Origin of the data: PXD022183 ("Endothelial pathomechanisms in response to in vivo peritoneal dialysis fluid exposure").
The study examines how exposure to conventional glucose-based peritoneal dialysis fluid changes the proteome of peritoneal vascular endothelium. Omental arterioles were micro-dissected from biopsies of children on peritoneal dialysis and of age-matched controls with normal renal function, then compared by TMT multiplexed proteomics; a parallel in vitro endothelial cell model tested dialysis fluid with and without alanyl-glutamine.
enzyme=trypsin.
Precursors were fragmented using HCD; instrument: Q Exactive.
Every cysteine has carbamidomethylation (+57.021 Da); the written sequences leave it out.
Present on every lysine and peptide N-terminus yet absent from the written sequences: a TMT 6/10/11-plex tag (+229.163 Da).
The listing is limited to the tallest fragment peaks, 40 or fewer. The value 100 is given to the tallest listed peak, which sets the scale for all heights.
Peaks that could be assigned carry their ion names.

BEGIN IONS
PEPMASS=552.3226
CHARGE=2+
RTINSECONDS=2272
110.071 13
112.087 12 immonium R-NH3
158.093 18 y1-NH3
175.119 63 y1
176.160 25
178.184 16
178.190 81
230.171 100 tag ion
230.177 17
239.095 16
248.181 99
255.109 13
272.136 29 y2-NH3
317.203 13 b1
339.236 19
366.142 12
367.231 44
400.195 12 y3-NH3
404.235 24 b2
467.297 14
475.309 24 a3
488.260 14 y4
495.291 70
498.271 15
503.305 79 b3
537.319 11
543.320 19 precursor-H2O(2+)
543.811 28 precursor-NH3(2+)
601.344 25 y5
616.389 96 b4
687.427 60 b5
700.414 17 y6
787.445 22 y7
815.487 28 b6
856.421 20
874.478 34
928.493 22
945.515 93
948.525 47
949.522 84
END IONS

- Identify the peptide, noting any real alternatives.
  SSVLAQNR
Reliability: high, 99%

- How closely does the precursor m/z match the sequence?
  The expected m/z is 552.3222, making the error +0.8 ppm.

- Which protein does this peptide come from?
  Ribonuclease inhibitor (RNH1, P13489), residues 334 to 341.

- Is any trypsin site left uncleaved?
  The peptide contains none.